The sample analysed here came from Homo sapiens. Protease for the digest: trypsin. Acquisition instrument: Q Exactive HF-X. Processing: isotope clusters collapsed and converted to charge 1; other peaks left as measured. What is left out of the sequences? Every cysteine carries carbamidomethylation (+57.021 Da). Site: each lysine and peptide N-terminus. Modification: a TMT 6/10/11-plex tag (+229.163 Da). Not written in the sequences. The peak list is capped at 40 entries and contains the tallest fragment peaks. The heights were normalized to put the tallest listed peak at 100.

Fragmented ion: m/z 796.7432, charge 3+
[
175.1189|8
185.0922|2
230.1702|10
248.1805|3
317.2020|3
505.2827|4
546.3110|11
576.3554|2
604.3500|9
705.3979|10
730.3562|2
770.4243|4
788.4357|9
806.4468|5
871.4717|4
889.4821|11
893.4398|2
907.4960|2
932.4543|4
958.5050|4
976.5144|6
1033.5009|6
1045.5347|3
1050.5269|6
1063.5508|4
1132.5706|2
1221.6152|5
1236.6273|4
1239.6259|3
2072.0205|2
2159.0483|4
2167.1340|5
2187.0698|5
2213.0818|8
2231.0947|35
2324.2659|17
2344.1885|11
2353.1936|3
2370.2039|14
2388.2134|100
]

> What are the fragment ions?
y1+ at 175.12, y5+ at 546.31, y10+ at 1050.53, y12+ at 1236.63, y21+ at 2072.02, b1+ at 317.20, b3+ at 505.28, b4+ at 604.35, b5+ at 705.40, b6+ at 806.45, b7+ at 907.50, b11+ at 1239.63, y7-NH3+ at 730.36, y9-NH3+ at 932.45, y10-NH3+ at 1033.50, y11-NH3+ at 1132.57, b6-H2O+ at 788.44, b7-H2O+ at 889.48, b8-H2O+ at 976.51, b9-H2O+ at 1063.55, b11-H2O+ at 1221.62, a4+ at 576.36, prec+ at 2388.21, whole tag at 230.17

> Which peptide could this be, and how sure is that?
STSVTTTSSASVTTTSNASGRR
Probability: 99%